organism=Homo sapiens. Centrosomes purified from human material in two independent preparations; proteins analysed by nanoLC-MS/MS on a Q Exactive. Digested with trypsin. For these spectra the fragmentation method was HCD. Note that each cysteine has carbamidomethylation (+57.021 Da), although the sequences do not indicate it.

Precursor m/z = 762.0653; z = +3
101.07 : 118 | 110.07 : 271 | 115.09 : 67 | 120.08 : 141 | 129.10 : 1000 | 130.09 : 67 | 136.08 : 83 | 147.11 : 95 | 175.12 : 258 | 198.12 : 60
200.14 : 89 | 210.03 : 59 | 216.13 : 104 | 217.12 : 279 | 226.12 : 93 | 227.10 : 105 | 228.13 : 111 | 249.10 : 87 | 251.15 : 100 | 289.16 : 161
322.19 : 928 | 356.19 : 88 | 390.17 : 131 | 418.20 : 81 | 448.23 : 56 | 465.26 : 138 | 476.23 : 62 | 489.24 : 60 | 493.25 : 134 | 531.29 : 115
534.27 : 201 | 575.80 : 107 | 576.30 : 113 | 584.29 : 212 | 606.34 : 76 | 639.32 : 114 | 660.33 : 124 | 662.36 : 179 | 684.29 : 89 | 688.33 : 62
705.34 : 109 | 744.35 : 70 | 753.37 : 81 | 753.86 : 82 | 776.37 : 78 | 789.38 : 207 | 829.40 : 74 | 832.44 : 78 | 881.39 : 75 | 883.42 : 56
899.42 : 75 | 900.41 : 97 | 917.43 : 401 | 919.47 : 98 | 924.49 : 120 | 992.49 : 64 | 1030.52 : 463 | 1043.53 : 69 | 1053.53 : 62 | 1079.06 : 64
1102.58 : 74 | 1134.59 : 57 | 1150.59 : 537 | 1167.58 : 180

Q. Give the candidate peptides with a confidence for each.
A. KATETTSLSSKPEYVKPDFR
Probability: 99%

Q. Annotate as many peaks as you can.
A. 120.08 (Imm-F), 136.08 (Imm-Y), 175.12 (y1), 200.14 (b2), 322.19 (y2), 390.17 (int PEY), 489.24 (int PEYV), 534.27 (y4), 575.80 (y9²⁺), 576.30 (y9²⁺ 13C), 662.36 (y5), 753.37 (b14-H2O²⁺), 753.86 (b14-NH3²⁺), 832.44 (b8), 919.47 (b9), 924.49 (y7), 1053.53 (y8), 1134.59 (b11), 1150.59 (y9)